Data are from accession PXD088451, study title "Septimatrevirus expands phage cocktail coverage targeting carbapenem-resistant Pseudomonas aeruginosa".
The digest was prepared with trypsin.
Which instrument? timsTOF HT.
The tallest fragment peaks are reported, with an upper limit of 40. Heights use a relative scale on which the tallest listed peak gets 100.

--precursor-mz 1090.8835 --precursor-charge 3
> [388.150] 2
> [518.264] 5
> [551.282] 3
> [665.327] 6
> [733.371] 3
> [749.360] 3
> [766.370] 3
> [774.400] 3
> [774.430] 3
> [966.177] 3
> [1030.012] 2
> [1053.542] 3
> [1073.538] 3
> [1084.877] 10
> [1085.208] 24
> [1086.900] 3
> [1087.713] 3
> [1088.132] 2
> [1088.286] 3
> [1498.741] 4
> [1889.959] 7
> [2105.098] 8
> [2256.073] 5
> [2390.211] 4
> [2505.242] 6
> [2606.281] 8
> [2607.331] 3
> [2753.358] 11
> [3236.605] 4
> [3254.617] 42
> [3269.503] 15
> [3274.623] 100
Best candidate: QFELFTN[+0.9840]GEVSKPLQSGLDYELQTEAGIR 0.80; alternatively something else 0.20
Measured neutral mass: 3269.629 Da
Peak annotations: 774.400 = y7, 1889.959 = y17, 2105.098 = y19 +SK, 2390.211 = y22 +GEV, 2505.242 = y23 +N[+0.9840], 2606.281 = y24 +T, 2753.358 = y25 +F, 518.264 = b4, 665.327 = b5 +F, 766.370 = b6 +T, 388.150 = b3-NH3, 1084.877 = parent-H2O³⁺, 1085.208 = parent-NH3³⁺